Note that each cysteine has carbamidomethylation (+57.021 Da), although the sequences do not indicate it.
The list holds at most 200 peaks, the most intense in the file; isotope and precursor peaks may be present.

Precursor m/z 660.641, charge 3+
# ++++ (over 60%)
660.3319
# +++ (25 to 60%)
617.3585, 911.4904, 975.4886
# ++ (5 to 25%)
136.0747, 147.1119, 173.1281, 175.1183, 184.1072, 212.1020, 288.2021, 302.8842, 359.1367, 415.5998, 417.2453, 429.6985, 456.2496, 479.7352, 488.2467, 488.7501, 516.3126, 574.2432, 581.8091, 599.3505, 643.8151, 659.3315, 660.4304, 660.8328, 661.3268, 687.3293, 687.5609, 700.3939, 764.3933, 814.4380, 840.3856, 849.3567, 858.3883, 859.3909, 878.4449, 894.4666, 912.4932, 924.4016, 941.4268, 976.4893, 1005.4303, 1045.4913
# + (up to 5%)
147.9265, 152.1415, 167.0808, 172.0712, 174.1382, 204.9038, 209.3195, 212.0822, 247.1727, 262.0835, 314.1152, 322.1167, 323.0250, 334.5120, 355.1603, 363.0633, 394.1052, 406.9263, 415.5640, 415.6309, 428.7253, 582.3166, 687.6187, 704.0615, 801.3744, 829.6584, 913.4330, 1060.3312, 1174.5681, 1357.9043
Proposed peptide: KDENSINGM(ox)PNM(ox)TVELR
Assignment confidence: confident
Modifications: oxidation on M9 and oxidation on M12
Calculated monoisotopic mass: 1978.9088 Da
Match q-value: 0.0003
From protein: Glycogen debranching enzyme (Agl, F8VPN4)
Taxon: Mus musculus
Peaks accounted for: 172.0712 is int(NG) | 175.1183 is y1+ | 184.1072 is int(PN-CO) | 212.1020 is int(PN) | 262.0835 is int(NM(ox)) | 288.2021 is y2+ | 355.1603 is b3-H2O+ | 359.1367 is int(M(ox)PN) | 417.2453 is y3+ | 429.6985 is b8++ | 456.2496 is y8-CH4SO++ | 479.7352 is y8-NH3++ | 488.2467 is y8++ | 488.7501 is y8++ 13C | 516.3126 is y4+ | 574.2432 is b5+ | 599.3505 is y5-H2O+ | 617.3585 is y5+ | 659.3315 is a6+ | 687.3293 is b6+ | 700.3939 is y6-CH4SO+ | 764.3933 is y6+ | 801.3744 is b7+ | 814.4380 is y7-CH4SO+ | 840.3856 is b8-H2O+ | 858.3883 is b8+ | 859.3909 is b8+ 13C | 878.4449 is y7+ | 911.4904 is y8-CH4SO+ | 912.4932 is y8-CH4SO+ 13C | 941.4268 is b9-CH4SO+ | 975.4886 is y8+ | 976.4893 is y8+ 13C | 1005.4303 is b9+

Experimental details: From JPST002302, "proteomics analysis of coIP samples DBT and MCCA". Organism(s): Mus musculus. Recorded for this sample: treatment: anti-DBT antibody pull-down. The sample was digested using trypsin. Measured on Q Exactive (HCD).